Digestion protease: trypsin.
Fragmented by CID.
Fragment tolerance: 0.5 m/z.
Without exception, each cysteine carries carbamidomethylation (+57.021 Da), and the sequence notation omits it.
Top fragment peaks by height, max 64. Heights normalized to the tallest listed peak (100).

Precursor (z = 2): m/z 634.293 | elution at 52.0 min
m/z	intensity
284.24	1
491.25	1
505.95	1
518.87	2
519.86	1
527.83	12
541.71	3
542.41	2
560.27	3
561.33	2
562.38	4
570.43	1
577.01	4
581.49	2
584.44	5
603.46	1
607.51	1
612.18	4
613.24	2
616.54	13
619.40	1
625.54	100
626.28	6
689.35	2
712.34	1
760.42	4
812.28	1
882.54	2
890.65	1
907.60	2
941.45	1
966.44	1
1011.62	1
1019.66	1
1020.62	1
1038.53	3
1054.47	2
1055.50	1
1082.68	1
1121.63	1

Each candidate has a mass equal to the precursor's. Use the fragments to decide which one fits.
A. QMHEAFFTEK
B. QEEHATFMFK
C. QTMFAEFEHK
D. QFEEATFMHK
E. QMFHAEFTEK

C, that is, QTMFAEFEHK.

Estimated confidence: 99%
Ions assigned: parent-H2O 2+ at 625.54 | b5-NH3 at 562.38 | y6 at 760.42 | y4 at 560.27 | y8 at 1038.53 | y4-H2O at 542.41 | y2 at 284.24